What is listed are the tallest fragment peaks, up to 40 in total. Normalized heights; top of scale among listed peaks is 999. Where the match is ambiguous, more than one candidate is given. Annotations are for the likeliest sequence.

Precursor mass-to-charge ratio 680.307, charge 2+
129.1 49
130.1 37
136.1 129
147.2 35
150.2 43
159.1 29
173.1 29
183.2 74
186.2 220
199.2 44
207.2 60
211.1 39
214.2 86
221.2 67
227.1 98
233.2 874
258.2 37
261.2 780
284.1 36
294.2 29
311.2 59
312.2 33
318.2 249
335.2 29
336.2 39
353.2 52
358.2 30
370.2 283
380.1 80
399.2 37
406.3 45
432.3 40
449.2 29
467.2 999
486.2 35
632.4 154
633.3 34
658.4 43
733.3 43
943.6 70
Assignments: y5 at 632.4, b2-H2O at 227.1, y8 at 943.6, y1-H2O at 129.1, y3 at 406.3, y6 at 733.3, y2-NH3 at 258.2, b4-H2O at 399.2, b3-H2O at 284.1, a5 at 486.2, y1 at 147.2, y5 iso1 at 633.3
Best match: EDGDPLTPEMQK 90%
PTMs: none | Matched intensity: 13% | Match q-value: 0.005 | From protein: UDP-glucuronosyltransferase (LOC409203, A0A7M7GTT7) | Neutral mass: 1358.599 Da

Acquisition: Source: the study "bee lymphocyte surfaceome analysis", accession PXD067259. Species of origin: Apis mellifera. Sample conditions: material: hemocytes; extract: cell-surface tryptic shaving peptides. The enzyme used for digestion was trypsin. Spectra were acquired by HCD fragmentation; the instrument was Orbitrap Exploris 240. Fragment masses are of low resolution, good to about 0.5 m/z.